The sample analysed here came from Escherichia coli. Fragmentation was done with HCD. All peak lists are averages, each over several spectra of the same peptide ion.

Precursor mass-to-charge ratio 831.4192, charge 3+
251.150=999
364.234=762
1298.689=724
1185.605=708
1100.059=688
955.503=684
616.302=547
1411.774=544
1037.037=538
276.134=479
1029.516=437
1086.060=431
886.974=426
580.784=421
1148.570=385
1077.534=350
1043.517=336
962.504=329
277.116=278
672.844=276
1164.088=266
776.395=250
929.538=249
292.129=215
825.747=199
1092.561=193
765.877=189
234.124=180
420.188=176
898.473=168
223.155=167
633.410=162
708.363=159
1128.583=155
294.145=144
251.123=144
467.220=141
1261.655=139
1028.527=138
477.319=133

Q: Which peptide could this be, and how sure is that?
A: SGFQYHGRVQALADAAREAGLQF
Confidence: confident, 99%

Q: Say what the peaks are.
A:
y_2-H2O 276.134
y_2-NH3 277.116
b_3 292.129
y_2 294.145
b_4 420.188
b_8 2+ 467.220
b_10 2+ 580.784
b_11 2+ 616.302
b_12 2+ 672.844
b_13 2+ 708.363
b_14 2+ 765.877
p-NH3 3+ 825.747
y_17 2+ 886.974
y_18 2+ 955.503
y_9 962.504
y_19-NH3 2+ 1028.527
y_19 2+ 1037.037
b_20 2+ 1043.517
y_10 1077.534
y_20-NH3 2+ 1092.561
b_21 2+ 1100.059
y_11 1148.570
b_22 2+ 1164.088
y_12 1261.655

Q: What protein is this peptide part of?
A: Large ribosomal subunit protein uL18 (rplR, P0C018), residues 95 to 117.

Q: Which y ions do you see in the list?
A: y2, y9, y10, y11, y12, y17, y18 and y19.

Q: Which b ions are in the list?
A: b3, b4, b8, b10, b11, b12, b13, b14, b20, b21 and b22.